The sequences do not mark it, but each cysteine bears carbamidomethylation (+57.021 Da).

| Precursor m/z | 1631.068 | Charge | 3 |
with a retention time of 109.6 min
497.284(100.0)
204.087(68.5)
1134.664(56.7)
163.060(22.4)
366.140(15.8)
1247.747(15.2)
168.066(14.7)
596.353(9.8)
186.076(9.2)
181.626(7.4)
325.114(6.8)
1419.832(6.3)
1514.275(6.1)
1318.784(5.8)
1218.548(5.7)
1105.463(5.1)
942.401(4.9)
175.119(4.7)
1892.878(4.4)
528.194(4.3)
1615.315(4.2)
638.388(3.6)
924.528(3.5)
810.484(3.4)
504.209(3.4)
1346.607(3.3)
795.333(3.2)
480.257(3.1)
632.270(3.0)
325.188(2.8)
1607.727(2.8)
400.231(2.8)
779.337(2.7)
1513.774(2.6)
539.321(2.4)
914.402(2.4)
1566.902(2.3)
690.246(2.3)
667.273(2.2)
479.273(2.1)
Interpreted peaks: 168.066 ox HexNAc-2H2O; 175.119 y(1); 186.076 ox HexNAc-H2O; 204.087 ox HexNAc; 325.188 int(PLN); 366.140 ox HexHexNAc; 400.231 y(3); 479.273 y(4)-18; 480.257 y(4)-17; 497.284 y(4); 504.209 b(4); 528.194 ox Hex2HexNAc; 539.321 int(PLNTI); 596.353 y(5); 632.270 int(PQDYQ); 638.388 int(PLNTIV); 667.273 b(5); 779.337 int(PQDYQF); 795.333 b(6); 810.484 y(7); 914.402 a(7); 924.528 y(8); 942.401 b(7); 1105.463 b(8); 1134.664 y(10); 1218.548 b(9); 1247.747 y(11); 1318.784 y(12); 1346.607 b(10); 1419.832 y(13); 1513.774 Y0^2; 1514.275 Y0^2+i; 1566.902 y(14); 1607.727 b(12); 1615.315 Y1^2; 1892.878 b(15)
First choice: YPQDYQFYIQN[+1864.6342]FTALPLNTIVPPQR [highly likely, 90%]
Elemental formula: C213H324N36O94
Theoretical neutral mass: 4890.1680 Da
Bonds covered: 18 of 24
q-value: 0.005
Observed mass: 4890.182 Da

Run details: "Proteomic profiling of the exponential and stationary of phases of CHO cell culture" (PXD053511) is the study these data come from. This sample is of Cricetulus griseus origin. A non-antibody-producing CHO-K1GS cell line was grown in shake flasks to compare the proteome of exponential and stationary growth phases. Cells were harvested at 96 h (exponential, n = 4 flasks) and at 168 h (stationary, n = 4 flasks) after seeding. Sample conditions: strain: CHO-K1GS (non-antibody producing); material: cell pellet; medium: CD FortiCHO with 4 mM L-glutamine; treatment: cycloheximide before harvest; dose: 100 µg/ml for 5 min; time: 96 h (exponential phase). The proteins had been digested by trypsin. Fragmentation by HCD; spectra measured on Orbitrap Eclipse.